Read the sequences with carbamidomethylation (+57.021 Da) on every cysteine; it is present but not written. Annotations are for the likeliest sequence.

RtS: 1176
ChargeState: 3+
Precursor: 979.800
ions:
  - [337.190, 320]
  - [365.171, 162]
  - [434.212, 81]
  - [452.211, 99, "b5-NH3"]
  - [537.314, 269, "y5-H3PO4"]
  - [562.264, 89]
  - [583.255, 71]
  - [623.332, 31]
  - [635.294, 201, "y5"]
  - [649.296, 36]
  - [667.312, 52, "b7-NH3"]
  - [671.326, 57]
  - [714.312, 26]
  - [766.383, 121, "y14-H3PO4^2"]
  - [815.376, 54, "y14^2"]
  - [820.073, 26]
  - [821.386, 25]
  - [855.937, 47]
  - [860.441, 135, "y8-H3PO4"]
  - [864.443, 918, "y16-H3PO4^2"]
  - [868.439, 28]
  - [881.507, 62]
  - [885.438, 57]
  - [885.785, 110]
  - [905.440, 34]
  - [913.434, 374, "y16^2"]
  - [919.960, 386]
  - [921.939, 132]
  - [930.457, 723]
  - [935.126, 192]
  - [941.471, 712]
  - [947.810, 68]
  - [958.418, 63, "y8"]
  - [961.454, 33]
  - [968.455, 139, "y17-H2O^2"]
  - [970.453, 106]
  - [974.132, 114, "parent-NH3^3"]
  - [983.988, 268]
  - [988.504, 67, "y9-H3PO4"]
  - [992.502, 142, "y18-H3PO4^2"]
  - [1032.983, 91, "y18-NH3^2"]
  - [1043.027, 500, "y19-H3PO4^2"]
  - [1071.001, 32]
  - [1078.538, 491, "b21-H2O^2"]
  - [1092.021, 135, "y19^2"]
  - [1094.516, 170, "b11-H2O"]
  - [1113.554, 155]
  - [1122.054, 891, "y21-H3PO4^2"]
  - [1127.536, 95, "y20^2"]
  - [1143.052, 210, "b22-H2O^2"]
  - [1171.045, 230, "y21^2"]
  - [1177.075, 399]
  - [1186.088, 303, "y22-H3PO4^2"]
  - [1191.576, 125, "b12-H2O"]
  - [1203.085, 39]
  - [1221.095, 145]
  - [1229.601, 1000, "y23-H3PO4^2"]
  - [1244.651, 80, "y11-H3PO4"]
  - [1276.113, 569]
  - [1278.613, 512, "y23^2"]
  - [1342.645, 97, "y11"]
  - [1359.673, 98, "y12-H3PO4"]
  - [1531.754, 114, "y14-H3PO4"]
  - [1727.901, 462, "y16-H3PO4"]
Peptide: QGPVSQSATQQPVTADKQQGHEPVS[+79.9663]PR
Confidence in the match: firm
Runners-up: none found
From protein: WW domain-containing adapter protein with coiled-coil (WAC, Q9BTA9) | Residues: 487-513 | Organism: Homo sapiens | Neutral mass: 2936.378 Da | Residues the ladder does not order: Q1-V4, S5-Q6, T9-Q11, P12-V13, T14-D16, K17-Q19, G20-E22, P23-R27

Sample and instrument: Organism of origin: Homo sapiens. Experimental condition: strain: P31/FUJ; material: acute myeloid leukaemia cell line cells; health: acute myeloid leukaemia; treatment: cytarabine; dose: 2 µM; time: 6 h; extract: phosphopeptide enrichment (TiO2). The proteins had been digested by trypsin. The instrument in this experiment was Q Exactive.